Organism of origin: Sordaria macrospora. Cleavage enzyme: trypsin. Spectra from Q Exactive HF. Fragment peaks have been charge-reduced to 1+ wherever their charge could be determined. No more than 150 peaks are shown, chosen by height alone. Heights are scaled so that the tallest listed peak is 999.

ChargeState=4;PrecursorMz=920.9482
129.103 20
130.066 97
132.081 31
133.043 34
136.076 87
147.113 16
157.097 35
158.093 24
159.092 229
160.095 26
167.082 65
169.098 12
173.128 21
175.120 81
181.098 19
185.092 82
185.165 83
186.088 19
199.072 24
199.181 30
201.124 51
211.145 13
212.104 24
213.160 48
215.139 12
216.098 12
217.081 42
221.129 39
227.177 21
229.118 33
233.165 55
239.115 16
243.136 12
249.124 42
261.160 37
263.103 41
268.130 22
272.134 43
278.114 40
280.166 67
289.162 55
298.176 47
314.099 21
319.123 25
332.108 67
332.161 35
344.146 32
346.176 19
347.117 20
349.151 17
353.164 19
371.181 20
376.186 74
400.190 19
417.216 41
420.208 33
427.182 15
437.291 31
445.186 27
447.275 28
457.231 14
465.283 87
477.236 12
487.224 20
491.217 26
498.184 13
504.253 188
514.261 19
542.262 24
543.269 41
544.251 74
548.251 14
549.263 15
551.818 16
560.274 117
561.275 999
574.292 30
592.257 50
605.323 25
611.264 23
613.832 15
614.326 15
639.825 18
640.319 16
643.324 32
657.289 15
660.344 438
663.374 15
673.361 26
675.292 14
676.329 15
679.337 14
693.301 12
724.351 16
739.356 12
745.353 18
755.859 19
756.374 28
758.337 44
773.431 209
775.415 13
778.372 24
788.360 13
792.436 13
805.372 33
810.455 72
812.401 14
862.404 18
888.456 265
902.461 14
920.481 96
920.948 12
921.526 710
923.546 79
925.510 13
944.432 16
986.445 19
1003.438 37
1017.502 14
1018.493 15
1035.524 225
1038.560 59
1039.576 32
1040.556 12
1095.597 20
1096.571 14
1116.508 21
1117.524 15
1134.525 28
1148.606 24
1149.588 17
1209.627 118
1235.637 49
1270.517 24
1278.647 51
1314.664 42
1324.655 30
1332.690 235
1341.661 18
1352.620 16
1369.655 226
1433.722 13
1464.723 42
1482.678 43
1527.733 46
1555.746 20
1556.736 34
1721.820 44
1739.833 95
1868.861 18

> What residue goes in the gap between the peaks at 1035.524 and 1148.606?
The residue matching the gap of 113.082 is leucine or isoleucine (L/I), residue mass 113.084.

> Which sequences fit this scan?
#1 LLTHPTFIDGNC(+57.02)WTTFIDDTPSLFDLVGSQNR, 99%

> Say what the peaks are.
129.103 is int(VG-CO), 133.043 is Imm-C(cam), 157.097 is int(VG), 158.093 is y1-NH3+, 159.092 is Imm-W, 160.095 is Imm-W isotope, 167.082 is int(PS-H2O), 173.128 is int(SL-CO), 175.120 is y1+, 185.092 is int(PS), 185.165 is int(LV-CO), 199.072 is int(DT-H2O), 199.181 is a2+, 201.124 is int(SL), 213.160 is int(LV), 215.139 is int(LT), 216.098 is int(SQ), 217.081 is int(DT), 221.129 is int(TF-CO), 227.177 is b2+, 229.118 is int(ID), 233.165 is int(FI-CO), 239.115 is int(TH), 249.124 is int(TF), 261.160 is int(FI), 263.103 is int(FD), 272.134 is y2-NH3+, 280.166 is int(PSL-H2O), 289.162 is y2+, 298.176 is int(PSL), 314.099 is int(DDT-H2O), 319.123 is int(C(+57.02)W-CO), 332.108 is int(DDT), 344.146 is int(IDD), 346.176 is int(PTF), 347.117 is int(C(+57.02)W), 376.186 is int(FID), 400.190 is y3-NH3+, 417.216 is y3+, 437.291 is a4+, 447.275 is b4-H2O+, 465.283 is b4+, 477.236 is int(TFID), 487.224 is y4-NH3+, 491.217 is int(FIDD), 504.253 is y4+, 543.269 is y5-H2O+, 544.251 is y5-NH3+, 560.274 is int(PSLFD), 561.275 is y5+, 574.292 is int(PTFID), 605.323 is b11++, 643.324 is y6-NH3+, 660.344 is y6+, 663.374 is b6+, 673.361 is int(PSLFDL), 676.329 is b12-H2O++, 773.431 is y7+, 778.372 is b13++, 792.436 is b7-H2O+, 810.455 is b7+, 888.456 is y8+, 920.948 is p++++, 923.546 is b8+, 944.432 is b16-NH3++, 1017.502 is y9-H2O+, 1018.493 is y9-NH3+, 1035.524 is y9+, 1038.560 is b9+, 1095.597 is b10+, 1148.606 is y10+, 1209.627 is b11+, 1235.637 is y11+, 1314.664 is y12-H2O+, 1332.690 is y12+, 1341.661 is a12+, 1352.620 is b12-NH3+, 1369.655 is b12+, 1433.722 is y13+, 1555.746 is b13+, 1556.736 is b13+ isotope, 1739.833 is b15-H2O+

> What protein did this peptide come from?
Pyruvate carboxylase (SMACR_05967, A0A8S8ZUM7), residues 429 to 460.